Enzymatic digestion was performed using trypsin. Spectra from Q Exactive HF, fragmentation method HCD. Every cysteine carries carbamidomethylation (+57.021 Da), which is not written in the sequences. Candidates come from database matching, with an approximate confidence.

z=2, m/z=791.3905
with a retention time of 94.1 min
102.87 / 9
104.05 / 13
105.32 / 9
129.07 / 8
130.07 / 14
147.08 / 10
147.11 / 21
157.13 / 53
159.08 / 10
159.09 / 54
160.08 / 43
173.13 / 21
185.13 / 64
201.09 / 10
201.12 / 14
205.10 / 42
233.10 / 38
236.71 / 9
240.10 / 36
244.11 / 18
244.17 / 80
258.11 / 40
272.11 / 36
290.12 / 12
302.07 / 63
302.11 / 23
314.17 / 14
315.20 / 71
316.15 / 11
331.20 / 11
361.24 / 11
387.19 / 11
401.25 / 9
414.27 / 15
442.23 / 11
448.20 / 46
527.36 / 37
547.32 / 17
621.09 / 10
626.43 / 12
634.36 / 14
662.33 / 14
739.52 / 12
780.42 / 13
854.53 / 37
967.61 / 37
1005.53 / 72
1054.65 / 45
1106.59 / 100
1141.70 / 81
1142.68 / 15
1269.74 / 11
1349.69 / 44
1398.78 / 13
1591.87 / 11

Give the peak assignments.
147.11	y1
361.24	y3
547.32	y4
634.36	y5
1005.53	y9
1106.59	y10
1349.69	y12
233.10	b2
290.12	b3
272.11	b3-H2O
205.10	a2
104.05	Imm-M
159.09	Imm-W

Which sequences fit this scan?
MTGWTGSNLSWTLK [0.99]
Probably co-isolated: LAEQSSLDLVLVAPK (2+), giving b2 185.13, y2 244.17, b3 314.17, y3 315.20, y4 414.27, b4 442.23, y5 527.36, y8 854.53, y10 1054.65, y12 1269.74, y13 1398.78